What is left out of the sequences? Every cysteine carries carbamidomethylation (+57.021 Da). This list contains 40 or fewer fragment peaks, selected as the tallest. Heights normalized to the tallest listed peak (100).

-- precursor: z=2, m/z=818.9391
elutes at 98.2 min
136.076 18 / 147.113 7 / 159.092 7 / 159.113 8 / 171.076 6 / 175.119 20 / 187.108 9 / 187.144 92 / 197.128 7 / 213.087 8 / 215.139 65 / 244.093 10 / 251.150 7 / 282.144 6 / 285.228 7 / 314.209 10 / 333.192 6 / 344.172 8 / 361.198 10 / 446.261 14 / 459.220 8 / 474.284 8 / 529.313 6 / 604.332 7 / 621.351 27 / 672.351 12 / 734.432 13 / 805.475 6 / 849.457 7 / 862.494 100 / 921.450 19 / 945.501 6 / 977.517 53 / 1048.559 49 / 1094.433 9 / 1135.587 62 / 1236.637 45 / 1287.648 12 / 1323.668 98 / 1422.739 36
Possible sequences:
#1 TIVSTSADGAIFLWR (0.99)
Modifications: none
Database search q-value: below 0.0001
Protein: Cilia- and flagella-associated protein 52 (g.14670, A0A1B6GZ07)
Stretches of unproven order: T1-I2
Matched peaks:
m/z 862.494: y7+
m/z 1323.668: y12+
m/z 187.144: a2+
m/z 215.139: b2+
m/z 1135.587: y10+
m/z 977.517: y8+
m/z 1048.559: y9+
m/z 1236.637: y11+
m/z 1422.739: y13+
m/z 621.351: y4+
m/z 175.119: y1+
m/z 734.432: y5+
m/z 361.198: y2+
m/z 244.093: ADG internal
m/z 314.209: b3+
m/z 187.108: VS internal
m/z 344.172: y2-NH3+
m/z 159.113: VS-CO internal
m/z 474.284: y3+
m/z 197.128: b2-H2O+
m/z 159.092: W immonium
m/z 805.475: y6+

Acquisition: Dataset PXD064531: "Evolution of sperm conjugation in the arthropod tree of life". Sample details: organism: Cuerna striata; material: spermatostyles (pooled from several males); extract: SDS-PAGE gel slice, in-gel tryptic digest; fraction: gel slice 3. The peptides come from proteins digested with trypsin. The data come from Orbitrap Fusion Lumos.